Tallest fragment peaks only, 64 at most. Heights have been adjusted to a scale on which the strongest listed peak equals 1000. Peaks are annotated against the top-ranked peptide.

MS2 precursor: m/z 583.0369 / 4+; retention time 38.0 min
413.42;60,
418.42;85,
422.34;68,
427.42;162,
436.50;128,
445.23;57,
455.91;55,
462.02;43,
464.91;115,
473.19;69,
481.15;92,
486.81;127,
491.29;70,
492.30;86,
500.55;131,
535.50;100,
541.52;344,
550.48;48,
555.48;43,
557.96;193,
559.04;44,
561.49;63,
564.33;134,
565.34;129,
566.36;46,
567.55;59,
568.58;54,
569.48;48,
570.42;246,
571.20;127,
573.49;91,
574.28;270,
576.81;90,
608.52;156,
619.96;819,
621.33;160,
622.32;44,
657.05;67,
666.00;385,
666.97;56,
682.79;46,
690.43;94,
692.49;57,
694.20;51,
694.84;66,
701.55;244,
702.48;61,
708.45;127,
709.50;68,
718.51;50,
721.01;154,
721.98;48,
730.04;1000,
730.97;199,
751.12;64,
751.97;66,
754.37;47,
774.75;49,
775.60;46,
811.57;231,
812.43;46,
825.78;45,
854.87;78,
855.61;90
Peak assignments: 436.50 [b8^2+], 464.91 [b9^2+], 500.55 [b10^2+], 541.52 [y14^3+], 557.96 [b11^2+ or y9^2+], 570.42 [y15^3+], 608.52 [y10^2+ or b12^2+], 621.33 [b6], 622.32 [b6 M+1], 666.00 [y11^2+], 690.43 [b7-H2O], 701.55 [y12^2+], 708.45 [b7], 709.50 [b7 M+1], 730.04 [y13^2+], 811.57 [y14^2+]
Interpretation: LHLGTVSYGADTMDEIQSHVR
Match confidence: very likely, 90%
Mods: none; Mass error: +0.7 ppm; Matched intensity: 45%; Bond coverage: 5 of 20; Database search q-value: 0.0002

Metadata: Spectra were acquired by CID fragmentation; the instrument was Orbitrap Fusion ETD. Fragment tolerance: 0.5 m/z. The peptides are synthetic standards.